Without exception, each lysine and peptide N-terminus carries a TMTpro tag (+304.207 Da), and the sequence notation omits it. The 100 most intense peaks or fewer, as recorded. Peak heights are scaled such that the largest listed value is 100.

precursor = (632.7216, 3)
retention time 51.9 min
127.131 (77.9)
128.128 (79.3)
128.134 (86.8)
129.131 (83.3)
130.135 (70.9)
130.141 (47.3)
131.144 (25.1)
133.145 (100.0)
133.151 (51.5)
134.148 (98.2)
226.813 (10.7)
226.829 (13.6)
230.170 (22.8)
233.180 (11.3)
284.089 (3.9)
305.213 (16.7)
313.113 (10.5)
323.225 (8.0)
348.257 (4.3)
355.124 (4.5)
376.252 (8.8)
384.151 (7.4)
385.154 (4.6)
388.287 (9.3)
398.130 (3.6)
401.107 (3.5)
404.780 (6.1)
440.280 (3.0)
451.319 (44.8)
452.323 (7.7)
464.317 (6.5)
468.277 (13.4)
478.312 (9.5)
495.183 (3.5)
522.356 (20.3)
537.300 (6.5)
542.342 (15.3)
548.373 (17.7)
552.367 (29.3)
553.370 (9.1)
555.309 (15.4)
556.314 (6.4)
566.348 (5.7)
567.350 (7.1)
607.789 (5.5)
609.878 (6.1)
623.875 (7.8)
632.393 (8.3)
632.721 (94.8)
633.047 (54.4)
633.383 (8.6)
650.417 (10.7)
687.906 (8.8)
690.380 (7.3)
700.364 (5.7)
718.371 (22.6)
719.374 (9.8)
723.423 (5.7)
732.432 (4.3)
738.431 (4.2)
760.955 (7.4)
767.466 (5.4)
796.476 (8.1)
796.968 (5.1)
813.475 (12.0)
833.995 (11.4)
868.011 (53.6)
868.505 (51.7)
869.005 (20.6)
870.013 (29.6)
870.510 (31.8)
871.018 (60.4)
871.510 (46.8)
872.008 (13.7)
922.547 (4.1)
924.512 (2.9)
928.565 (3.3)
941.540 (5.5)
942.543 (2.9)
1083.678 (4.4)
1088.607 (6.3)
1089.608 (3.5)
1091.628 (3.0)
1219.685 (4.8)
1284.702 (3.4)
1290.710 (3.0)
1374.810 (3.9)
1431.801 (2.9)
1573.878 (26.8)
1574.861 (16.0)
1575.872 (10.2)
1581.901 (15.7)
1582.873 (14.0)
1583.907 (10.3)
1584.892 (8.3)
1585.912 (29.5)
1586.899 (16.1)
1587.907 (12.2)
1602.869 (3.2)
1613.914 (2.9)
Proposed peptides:
* AKFQYQAK (almost certain)
Chemical formula: C70[13C]21H145N15[15N]6O21
Theoretical neutral mass: 1895.1451 Da
Precursor mass error: -1.1 ppm
Matched intensity: 53%
Bonds covered: 7 of 7
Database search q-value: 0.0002
Protein: PilC bacterial type II secretion system protein (pilC, Q6MMW2)
Location: 2-9
Taxon: Bdellovibrio bacteriovorus
Residues the ladder does not order: none
Explained peaks: 127.131: reporter; 128.128: reporter; 128.134: reporter; 129.131: reporter; 130.135: reporter; 130.141: reporter; 131.144: reporter; 133.145: reporter; 133.151: reporter; 134.148: reporter; 305.213: cleaved tag; 348.257: a1; 376.252: b1; 404.780: b2++; 451.319: y1; 452.323: y1 isotope; 478.312: b3++; 522.356: y2; 542.342: b4++; 623.875: b5++; 632.721: p+++; 650.417: y3; 687.906: b6++; 723.423: b7++; 760.955: y7++; 813.475: y4; 924.512: y5-NH3; 941.540: y5; 942.543: y5 isotope; 1083.678: b4; 1088.607: y6; 1089.608: y6 isotope; 1374.810: b6

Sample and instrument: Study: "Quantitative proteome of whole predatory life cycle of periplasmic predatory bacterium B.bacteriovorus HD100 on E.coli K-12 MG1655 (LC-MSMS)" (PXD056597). The sample comes from Bdellovibrio bacteriovorus HD100. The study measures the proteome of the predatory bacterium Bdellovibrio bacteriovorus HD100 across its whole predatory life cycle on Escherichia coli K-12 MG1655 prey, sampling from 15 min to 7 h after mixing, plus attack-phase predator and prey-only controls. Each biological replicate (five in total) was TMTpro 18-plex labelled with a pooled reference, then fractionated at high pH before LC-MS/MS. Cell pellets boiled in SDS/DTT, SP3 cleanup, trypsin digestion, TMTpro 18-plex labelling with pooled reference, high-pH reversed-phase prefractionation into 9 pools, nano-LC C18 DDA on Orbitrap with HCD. For digestion, trypsin was used. Tandem mass spectra were obtained on Orbitrap Fusion Lumos.